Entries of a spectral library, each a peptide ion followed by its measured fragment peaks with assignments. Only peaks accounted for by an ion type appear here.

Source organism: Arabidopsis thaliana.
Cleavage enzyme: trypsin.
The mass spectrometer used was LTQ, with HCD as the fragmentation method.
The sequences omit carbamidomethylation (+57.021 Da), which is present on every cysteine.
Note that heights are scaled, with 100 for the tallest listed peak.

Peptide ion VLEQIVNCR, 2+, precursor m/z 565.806
101.07,33 immonium Q
175.12,37 y1
185.16,100 a2
213.16,54 b2
215.14,12 int LE-28
240.10,14 int EQ-18
243.13,15 int LE
258.11,14 int EQ
371.19,12 int LEQ
449.19,30 y3
548.26,60 y4
661.34,41 y5
789.40,35 y6
918.44,53 y7
Estimated probability: 0.99

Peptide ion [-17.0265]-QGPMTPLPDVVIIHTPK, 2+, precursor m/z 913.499
183.15,37 int PL-28
211.14,21 int PL
239.11,7 int HT
244.16,17 y2
266.11,57 b3
312.13,37 int PMT-18
330.15,16 int PMT
345.21,12 y3
397.15,26 b4
464.26,9 y4-18
470.21,9 a5
480.19,100 b5-18
482.27,15 y4
498.20,80 b5
524.31,7 int PDVVI
559.83,33 y10^2
577.24,10 b6-18
595.36,13 y5
664.90,10 y12^2
1118.65,53 y10
1310.79,8 y12-18
1328.79,66 y12
Estimated probability: 0.99

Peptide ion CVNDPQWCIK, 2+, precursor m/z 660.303
101.07,7 immonium Q
129.10,19 y1-18
130.09,17 y1-17
133.04,21 a1
147.11,39 y1
226.12,7 int PQ
232.11,100 a2
260.11,24 b2
260.20,13 y2
374.15,7 b3
420.23,13 y3
489.17,7 b4
606.31,12 y4
831.42,39 y6
946.45,5 y7
1060.48,20 y8
Estimated probability: 0.90

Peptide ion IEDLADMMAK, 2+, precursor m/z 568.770
102.06,38 immonium E
104.05,29 immonium M
129.10,80 y1-18
130.09,42 y1-17
147.11,81 y1
201.12,43 y2-17
215.14,100 a2
243.13,50 b2
358.16,30 b3
666.30,22 y6
894.40,45 y8
1023.45,22 y9
Estimated probability: 0.99